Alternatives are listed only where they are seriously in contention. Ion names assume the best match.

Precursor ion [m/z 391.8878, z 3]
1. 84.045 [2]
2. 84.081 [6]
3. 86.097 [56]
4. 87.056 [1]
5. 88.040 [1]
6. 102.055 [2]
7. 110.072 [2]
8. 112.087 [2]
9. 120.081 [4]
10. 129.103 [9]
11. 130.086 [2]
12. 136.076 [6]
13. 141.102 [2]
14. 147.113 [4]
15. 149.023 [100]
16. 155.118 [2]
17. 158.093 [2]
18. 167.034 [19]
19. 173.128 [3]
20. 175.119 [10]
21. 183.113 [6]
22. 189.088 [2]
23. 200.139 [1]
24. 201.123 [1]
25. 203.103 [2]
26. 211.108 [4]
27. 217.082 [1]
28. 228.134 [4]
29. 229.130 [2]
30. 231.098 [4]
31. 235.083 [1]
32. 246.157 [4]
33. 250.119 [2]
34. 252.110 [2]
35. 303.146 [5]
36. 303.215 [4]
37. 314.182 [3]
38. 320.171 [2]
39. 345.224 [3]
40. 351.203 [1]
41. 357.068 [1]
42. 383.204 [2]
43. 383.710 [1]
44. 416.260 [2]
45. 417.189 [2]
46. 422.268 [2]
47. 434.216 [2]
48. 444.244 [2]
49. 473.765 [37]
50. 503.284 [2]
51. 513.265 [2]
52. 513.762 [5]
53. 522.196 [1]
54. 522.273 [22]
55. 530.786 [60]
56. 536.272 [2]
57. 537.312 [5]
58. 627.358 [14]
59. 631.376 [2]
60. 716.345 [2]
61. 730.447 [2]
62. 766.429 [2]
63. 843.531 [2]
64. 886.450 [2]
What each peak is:
mz,ion
175.119,y1 +R
246.157,y2 +A
345.224,y3 +V
416.260,y4 +A
627.358,y6 +PN
314.182,y6^2
473.765,y8^2 +YR
530.786,y9^2 +N
228.134,b2 +LN
158.093,y1-NH3
229.130,y2-NH3
766.429,y7-NH3
522.273,y9-NH3^2
211.108,b2-NH3
200.139,a2
320.171,int YR
434.216,int NYR
86.097,imm. L/I
87.056,imm. N
112.087,imm. R-NH3
136.076,imm. Y
ID: LNYRPNAVAR, confident
Modified residues: none; Chemical formula: C51H84N18O14; Calculated mass: 1172.6414 Da; Precursor mass error: +0.1 ppm; Backbone bonds with an ion: 7 of 9; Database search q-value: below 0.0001; Measured neutral mass: 1172.642 Da; Order not shown by the fragments: Y3-R4, P5-N6

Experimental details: The sample derives from Staphylococcus aureus. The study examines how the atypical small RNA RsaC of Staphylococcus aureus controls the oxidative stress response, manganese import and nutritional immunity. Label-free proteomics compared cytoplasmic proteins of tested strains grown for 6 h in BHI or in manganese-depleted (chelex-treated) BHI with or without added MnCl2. Sample conditions: material: cytoplasmic proteins; method: label-free nanoLC-MS/MS. Protease: trypsin.